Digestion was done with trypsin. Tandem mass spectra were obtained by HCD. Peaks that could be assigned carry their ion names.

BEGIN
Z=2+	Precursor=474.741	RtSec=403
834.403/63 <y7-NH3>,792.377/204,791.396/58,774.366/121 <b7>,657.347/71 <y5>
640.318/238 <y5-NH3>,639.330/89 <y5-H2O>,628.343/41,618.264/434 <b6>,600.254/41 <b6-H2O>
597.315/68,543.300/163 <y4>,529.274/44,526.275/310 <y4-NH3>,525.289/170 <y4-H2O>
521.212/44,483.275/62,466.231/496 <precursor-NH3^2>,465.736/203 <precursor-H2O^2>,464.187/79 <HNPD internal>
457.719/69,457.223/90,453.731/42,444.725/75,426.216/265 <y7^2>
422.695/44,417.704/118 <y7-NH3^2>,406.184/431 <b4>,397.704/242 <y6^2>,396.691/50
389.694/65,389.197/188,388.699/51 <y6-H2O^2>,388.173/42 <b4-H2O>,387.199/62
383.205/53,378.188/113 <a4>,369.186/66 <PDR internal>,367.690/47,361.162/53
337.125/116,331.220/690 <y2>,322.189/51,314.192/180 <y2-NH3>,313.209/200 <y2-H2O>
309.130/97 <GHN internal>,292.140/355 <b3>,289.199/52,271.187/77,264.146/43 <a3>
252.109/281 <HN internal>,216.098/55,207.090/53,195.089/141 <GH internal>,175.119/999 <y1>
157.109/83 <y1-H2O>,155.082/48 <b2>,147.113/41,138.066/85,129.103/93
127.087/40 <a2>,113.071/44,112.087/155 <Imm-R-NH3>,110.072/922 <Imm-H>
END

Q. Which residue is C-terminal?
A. Residue: arginine (R).

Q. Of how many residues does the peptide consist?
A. 8 residues in total.

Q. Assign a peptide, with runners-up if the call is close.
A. PGHNPDRR, probability 99%